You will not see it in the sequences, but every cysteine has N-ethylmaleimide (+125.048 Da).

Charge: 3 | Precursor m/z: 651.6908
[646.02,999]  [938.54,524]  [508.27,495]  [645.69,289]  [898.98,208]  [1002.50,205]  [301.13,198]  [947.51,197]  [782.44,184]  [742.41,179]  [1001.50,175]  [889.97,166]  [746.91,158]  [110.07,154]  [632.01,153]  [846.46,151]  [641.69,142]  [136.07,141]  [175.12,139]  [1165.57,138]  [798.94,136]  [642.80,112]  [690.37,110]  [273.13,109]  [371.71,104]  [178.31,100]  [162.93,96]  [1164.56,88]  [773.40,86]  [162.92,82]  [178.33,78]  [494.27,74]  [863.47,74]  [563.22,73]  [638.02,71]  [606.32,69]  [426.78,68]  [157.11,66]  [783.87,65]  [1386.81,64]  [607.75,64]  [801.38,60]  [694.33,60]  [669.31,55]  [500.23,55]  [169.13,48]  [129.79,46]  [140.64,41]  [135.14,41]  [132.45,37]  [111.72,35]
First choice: RAESAASSVRPVPALAQSR
Estimated confidence: firm, 99%
Close rivals: -
Mods: none | Chemical formula: C81H141N29O27 | Explained intensity: 56% | Bond coverage: 10 of 18 | Observed mass: 1952.051 Da | Residues whose order the peaks leave open: S4-R10, P11-V12, P13-A14
Peak annotations: precursor-NH3^3+ 646.02, y9 938.54, b10^2+ 508.27, precursor-H2O^3+ 645.69, y18^2+ 898.98, b16^2+ 782.44, y7 742.41, b18^2+ 889.97, b15^2+ 746.91, b17^2+ 846.46, y1 175.12, y16^2+ 798.94, b14^2+ 690.37, y7^2+ 371.71, y17^2+ 863.47, b12^2+ 606.32, y1-H2O 157.11

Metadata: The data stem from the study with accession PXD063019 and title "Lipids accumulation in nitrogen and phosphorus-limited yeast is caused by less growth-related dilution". The study's record names Yarrowia lipolytica and Rhodotorula toruloides. For digestion, trypsin was used. MS/MS fragmentation: HCD.